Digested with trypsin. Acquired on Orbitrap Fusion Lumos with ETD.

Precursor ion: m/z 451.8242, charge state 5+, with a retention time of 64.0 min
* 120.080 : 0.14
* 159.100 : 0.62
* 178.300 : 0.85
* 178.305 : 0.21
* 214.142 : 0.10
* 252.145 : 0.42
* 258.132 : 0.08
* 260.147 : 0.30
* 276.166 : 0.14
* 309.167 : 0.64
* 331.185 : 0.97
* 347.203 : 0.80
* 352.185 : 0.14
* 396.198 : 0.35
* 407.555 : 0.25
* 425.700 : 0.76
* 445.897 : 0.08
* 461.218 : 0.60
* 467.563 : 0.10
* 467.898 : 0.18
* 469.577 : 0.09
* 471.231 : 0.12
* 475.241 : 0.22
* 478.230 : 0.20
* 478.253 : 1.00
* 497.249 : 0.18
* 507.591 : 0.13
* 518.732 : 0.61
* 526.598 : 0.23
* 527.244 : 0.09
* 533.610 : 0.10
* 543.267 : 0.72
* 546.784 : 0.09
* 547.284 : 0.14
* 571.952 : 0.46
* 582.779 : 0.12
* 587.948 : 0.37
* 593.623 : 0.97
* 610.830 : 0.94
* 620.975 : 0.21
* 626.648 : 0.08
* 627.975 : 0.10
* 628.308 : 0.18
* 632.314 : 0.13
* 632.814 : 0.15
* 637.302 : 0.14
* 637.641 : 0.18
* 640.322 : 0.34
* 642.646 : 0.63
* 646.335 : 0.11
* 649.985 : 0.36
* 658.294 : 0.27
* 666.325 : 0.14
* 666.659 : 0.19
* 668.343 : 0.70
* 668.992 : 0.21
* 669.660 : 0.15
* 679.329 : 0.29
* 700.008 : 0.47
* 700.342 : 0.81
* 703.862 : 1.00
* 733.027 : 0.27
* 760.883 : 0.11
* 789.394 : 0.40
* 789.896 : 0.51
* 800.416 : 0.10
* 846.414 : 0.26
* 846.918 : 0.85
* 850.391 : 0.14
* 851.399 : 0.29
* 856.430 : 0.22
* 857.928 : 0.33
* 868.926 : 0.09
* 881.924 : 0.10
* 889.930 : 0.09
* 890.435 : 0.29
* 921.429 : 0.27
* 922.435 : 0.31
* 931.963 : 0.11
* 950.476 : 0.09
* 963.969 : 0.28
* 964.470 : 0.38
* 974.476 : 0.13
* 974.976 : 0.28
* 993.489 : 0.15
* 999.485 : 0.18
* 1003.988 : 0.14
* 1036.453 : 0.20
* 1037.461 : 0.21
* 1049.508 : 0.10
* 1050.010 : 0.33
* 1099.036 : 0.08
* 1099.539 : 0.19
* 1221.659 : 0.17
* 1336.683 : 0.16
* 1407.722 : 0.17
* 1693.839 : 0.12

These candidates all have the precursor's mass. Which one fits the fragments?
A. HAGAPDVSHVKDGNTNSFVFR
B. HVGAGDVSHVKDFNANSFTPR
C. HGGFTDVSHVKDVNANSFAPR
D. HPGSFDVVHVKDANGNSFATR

HPGSFDVVHVKDANGNSFATR, labeled D.

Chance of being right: 99%
Peak assignments: 703.862: c13^2, 478.253: z4, 593.623: c17^3, 331.185: z3, 610.830: c11^2, 700.342: c20^3 M+1, 347.203: y3, 425.700: z8^2, 543.267: c5, 668.343: c12^2, 309.167: c3, 642.646: c18^3, 159.100: z1, 518.732: z10^2, 461.218: z9^2, 789.896: c15^2 M+1, 700.008: c20^3, 571.952: z16^3, 252.145: c2, 789.394: c15^2, 649.985: z18^3, 396.198: c4, 922.435: z9+H, 260.147: z2, 851.399: z8+H, 679.329: z6, 974.976: z18^2 M+1, 658.294: c6, 921.429: z9, 846.414: c16^2, 407.555: c11^3, 526.598: c15^3, 856.430: c8, 1037.461: z10+H, 620.975: z17^3, 668.992: z19^3, 1036.453: z10, 666.659: c19^3 M+1, 497.249: c9^2, 632.814: z12^2 M+1, 993.489: c9, 666.325: c19^3, 850.391: z8, 276.166: y2, 632.314: z12^2, 507.591: c14^3, 974.476: z18^2, 582.779: z11^2, 760.883: c14^2, 533.610: z15^3, 1049.508: c20^2, 467.563: z13^3, 546.784: c10^2, 889.930: c17^2, 469.577: c13^3, 445.897: c12^3